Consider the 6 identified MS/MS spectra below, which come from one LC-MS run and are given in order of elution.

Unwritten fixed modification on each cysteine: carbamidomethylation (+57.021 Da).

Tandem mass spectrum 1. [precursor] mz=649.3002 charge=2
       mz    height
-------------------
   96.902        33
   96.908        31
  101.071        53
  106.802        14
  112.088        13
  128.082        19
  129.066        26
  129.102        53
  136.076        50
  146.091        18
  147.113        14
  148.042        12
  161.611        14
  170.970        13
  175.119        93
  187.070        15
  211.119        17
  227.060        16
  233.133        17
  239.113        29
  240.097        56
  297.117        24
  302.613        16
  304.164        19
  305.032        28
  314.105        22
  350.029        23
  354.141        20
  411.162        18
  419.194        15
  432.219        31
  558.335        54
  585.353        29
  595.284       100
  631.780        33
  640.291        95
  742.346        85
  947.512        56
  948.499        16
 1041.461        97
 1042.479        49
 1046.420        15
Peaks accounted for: y1 at 175.119; y2 at 304.164; y3 at 432.219; y4 at 595.284; y5 at 742.346; y9 at 1041.461; b2-H2O at 239.113; b2-NH3 at 240.097; b3-NH3 at 297.117; b4-NH3 at 354.141; b5-NH3 at 411.162; a1 at 101.071; parent-H2O++ at 640.291; Imm-R-NH3 at 112.088; Imm-Y at 136.076
Peptide matches:
- QQGGGQFYQER 99%
Precursor mass error: +0.9 ppm | Explained intensity: 54%

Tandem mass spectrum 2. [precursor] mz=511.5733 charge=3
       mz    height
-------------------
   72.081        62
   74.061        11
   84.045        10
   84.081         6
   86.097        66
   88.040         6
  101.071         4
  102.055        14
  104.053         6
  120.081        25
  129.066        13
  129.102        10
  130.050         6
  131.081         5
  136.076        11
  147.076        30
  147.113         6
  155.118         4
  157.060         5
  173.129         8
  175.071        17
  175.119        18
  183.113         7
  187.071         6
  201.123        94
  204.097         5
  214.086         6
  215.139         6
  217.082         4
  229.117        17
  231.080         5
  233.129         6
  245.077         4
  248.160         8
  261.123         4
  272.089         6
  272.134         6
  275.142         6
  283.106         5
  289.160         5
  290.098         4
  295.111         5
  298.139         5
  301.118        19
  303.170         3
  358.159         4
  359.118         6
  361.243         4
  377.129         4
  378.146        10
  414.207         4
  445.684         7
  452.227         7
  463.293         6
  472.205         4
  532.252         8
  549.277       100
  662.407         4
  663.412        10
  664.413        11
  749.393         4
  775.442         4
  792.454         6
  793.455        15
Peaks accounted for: y1 at 175.119; y2 at 289.160; y3 at 452.227; y4 at 549.277; y4++ at 275.142; y6 at 749.393; b2 at 175.071; b3 at 290.098; b4 at 377.129; y2-NH3 at 272.134; y4-NH3 at 532.252; b2-H2O at 157.060; b3-H2O at 272.089; b4-H2O at 359.118; b5-H2O at 472.205; a2 at 147.076; int(SI-CO) at 173.129; int(SI-H2O) at 183.113; int(SI) at 201.123; int(PY-CO) at 233.129; int(PY) at 261.123; int(FM(+15.99)) at 295.111; Imm-V at 72.081; Imm-T at 74.061; Imm-L/I at 86.097; Imm-D at 88.040; Imm-M at 104.053; Imm-F at 120.081; Imm-Y at 136.076
Peptide matches:
- SSDSIFM(+15.99)TVPYNR 99%
Precursor mass error: +0.2 ppm | Explained intensity: 68%

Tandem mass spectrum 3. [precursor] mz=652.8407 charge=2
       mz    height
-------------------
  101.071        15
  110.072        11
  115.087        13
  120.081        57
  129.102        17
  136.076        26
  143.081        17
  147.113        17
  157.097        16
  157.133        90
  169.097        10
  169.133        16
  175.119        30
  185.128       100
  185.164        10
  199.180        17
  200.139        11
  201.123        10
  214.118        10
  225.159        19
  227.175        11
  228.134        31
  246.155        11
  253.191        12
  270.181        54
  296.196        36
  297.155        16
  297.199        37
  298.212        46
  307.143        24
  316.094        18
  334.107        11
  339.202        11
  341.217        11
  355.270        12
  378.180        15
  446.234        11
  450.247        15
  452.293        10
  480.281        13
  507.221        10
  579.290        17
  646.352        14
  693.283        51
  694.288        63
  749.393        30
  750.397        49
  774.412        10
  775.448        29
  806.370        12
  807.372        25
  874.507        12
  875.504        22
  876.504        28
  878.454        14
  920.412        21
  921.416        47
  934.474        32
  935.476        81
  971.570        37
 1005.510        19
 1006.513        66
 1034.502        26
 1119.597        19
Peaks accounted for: y1 at 175.119; y7 at 775.448; y9 at 971.570; b3 at 334.107; b3-H2O at 316.094
Peptide matches:
- EGM(+15.99)PVGVMVTLR 90%
Precursor mass error: +3.1 ppm | Explained intensity: 8%
Looks chimeric with: VGLLNIGEEACK/2 at m/z 651.84, with y1 at 147.113; b2 at 157.097; b3 at 270.181; y2 at 307.143; y3 at 378.180; y4 at 507.221; y6 at 693.283; y7 at 806.370; y8 at 920.412

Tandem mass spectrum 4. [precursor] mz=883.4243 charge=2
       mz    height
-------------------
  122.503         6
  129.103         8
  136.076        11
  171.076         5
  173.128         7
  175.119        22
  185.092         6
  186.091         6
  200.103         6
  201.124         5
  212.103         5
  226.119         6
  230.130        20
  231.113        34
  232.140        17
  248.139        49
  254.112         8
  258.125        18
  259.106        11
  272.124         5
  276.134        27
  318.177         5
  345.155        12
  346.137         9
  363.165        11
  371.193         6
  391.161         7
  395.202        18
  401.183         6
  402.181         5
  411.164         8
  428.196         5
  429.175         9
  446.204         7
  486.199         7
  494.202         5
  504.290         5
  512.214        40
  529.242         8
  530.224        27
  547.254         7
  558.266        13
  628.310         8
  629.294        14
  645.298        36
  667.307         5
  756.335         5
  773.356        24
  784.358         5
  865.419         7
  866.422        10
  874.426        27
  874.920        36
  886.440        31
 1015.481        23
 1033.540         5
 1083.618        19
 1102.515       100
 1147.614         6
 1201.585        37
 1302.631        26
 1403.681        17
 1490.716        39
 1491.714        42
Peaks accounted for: y1 at 175.119; y2 at 232.140; y3 at 395.202; y4 at 558.266; y5 at 645.298; y6 at 773.356; y7 at 886.440; y8 at 1015.481; y9 at 1102.515; y10 at 1201.585; y11 at 1302.631; y12 at 1403.681; y13 at 1490.716; b2 at 276.134; b3 at 363.165; y6-NH3 at 756.335; b2-H2O at 258.125; b2-NH3 at 259.106; b3-H2O at 345.155; b3-NH3 at 346.137; b4-H2O at 446.204; b5-H2O at 547.254; a2 at 248.139; int(TV-CO) at 173.128; int(TV) at 201.124; int(ELQ) at 371.193; Imm-Y at 136.076; y13 M+1 at 1491.714
Peptide matches:
- QFSTTVSELQSYYGR 99%
Precursor mass error: +1.2 ppm | Explained intensity: 61%

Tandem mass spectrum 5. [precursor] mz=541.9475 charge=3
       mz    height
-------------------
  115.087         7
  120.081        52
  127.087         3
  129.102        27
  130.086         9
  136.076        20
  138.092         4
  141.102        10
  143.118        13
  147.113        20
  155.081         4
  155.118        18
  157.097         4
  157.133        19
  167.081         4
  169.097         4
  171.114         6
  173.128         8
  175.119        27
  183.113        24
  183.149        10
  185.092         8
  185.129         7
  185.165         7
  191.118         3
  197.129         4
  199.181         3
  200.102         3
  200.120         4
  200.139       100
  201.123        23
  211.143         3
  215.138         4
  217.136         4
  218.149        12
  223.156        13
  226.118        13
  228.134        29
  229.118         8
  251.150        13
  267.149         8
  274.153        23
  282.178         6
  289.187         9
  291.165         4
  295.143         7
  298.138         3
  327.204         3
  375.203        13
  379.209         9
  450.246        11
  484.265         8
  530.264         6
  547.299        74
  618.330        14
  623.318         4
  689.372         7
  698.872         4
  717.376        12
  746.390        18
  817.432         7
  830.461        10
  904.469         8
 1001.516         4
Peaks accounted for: y1 at 175.119; y3 at 379.209; y4 at 450.246; y5 at 547.299; y5++ at 274.153; y6 at 618.330; y7 at 689.372; y8 at 746.390; y9 at 817.432; y10 at 904.469; y11 at 1001.516; b2 at 228.134; b3 at 375.203; b5 at 623.318; a2 at 200.139; int(AP-CO) at 141.102; int(PS-CO) at 157.097; int(PS-H2O) at 167.081; int(AP) at 169.097; int(PS) at 185.092; int(AGA) at 200.102; int(PAG) at 226.118; int(FF-CO) at 267.149; int(FF) at 295.143; Imm-F at 120.081
Peptide matches:
- NLFFTPSAGAAPAGFR 99%
Precursor mass error: +0.1 ppm | Explained intensity: 56%

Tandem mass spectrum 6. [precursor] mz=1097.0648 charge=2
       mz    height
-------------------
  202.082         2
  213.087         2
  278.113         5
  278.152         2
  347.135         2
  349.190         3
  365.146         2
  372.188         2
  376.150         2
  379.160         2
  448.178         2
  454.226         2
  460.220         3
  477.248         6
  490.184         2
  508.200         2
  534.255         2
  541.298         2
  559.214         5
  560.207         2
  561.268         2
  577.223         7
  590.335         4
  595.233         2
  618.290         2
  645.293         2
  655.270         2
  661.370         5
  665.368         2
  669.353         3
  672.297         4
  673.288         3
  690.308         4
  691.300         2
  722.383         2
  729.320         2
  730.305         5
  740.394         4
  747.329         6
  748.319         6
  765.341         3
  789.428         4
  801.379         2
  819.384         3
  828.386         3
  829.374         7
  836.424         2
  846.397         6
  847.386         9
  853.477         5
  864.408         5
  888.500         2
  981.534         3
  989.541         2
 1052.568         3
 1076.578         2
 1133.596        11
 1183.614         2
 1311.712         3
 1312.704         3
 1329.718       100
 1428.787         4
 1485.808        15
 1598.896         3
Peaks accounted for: y2 at 278.152; y3 at 349.190; y4 at 477.248; y5 at 590.335; y6 at 661.370; y7 at 789.428; y8 at 888.500; y9 at 989.541; y10 at 1076.578; y11 at 1133.596; y13 at 1329.718; y13++ at 665.368; y14 at 1428.787; y15 at 1485.808; y16 at 1598.896; b4 at 508.200; b5 at 595.233; b7 at 765.341; b8 at 864.408; y4-NH3 at 460.220; y13-H2O at 1311.712; y13-NH3 at 1312.704; b2-H2O at 213.087; b3-H2O at 376.150; b5-H2O at 577.223; b6-H2O at 690.308; b7-H2O at 747.329; b7-NH3 at 748.319; b8-H2O at 846.397; b8-NH3 at 847.386; int(NS) at 202.082; int(YN) at 278.113; int(YNS-H2O) at 347.135; int(YNS) at 365.146; int(NSLG) at 372.188; int(TYN) at 379.160; int(PVGSTV) at 541.298
Peptide matches:
- ETYNSLGVPVGSTVQAIQAMK 99%
Precursor mass error: +0.1 ppm | Explained intensity: 76%

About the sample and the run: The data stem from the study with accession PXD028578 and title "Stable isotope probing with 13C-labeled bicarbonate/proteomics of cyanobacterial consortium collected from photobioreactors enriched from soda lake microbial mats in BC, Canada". Stable isotope probing with 13C-bicarbonate combined with metaproteomics was used to follow carbon transfer from the cyanobacterium Candidatus Phormidium alkaliphilum to heterotrophic members of an alkaliphilic soda-lake consortium. Cultures from a stirred photobioreactor received 2% 13C bicarbonate under a 16:8 h light:dark cycle. Samples were taken initially and at the end of each day and night over two days. Experimental condition: organism: cyanobacterial consortium (Candidatus Phormidium alkaliphilum with heterotrophic bacteria); material: cell pellet; treatment: 13C-bicarbonate (2% 13C); setting: stirred photobioreactor, 16:8 h light:dark. The enzyme used for digestion was trypsin. The measurements used Q Exactive as the mass spectrometer and HCD for fragmentation.